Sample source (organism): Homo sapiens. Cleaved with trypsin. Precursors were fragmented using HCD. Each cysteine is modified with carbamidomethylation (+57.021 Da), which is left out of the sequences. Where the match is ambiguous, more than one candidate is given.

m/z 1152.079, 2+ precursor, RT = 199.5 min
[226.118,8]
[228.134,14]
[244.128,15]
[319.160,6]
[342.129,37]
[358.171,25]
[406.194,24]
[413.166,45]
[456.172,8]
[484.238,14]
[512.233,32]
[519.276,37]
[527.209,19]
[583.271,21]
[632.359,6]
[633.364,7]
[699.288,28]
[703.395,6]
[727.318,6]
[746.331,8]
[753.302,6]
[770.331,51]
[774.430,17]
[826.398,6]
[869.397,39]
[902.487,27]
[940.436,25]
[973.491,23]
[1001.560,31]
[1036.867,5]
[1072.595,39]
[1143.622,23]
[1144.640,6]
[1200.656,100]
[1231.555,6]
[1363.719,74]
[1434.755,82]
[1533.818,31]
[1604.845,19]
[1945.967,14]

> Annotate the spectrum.
y3 +GDK = 319.160 | y4 +S = 406.194 | y5 +L = 519.276 | y6 +I = 632.359 | y7 +A = 703.395 | y8 +A = 774.430 | y9 +Q = 902.487 | y10 +V = 1001.560 | y11 +A = 1072.595 | y12 +A = 1143.622 | y13 +G = 1200.656 | y14 +Y = 1363.719 | y15 +A = 1434.755 | y16 +V = 1533.818 | y17 +A = 1604.845 | y20 +PDE = 1945.967 | y20^2+ = 973.491 | b2 +[+43.0058]-SI = 244.128 | b3 +N = 358.171 | b6 +PDE = 699.288 | b7 +A = 770.331 | b8 +V = 869.397 | b9 +A = 940.436 | b12 +YGA = 1231.555 | b2-H2O = 226.118 | b7-NH3 = 753.302 | IN internal = 228.134 | PDE internal = 342.129 | PDEA internal = 413.166 | NPDE internal = 456.172 | PDEAV internal = 512.233 | PDEAVA internal = 583.271

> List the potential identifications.
[+43.0058]-SINPDEAVAYGAAVQAAILSGDK
P(correct): 0.99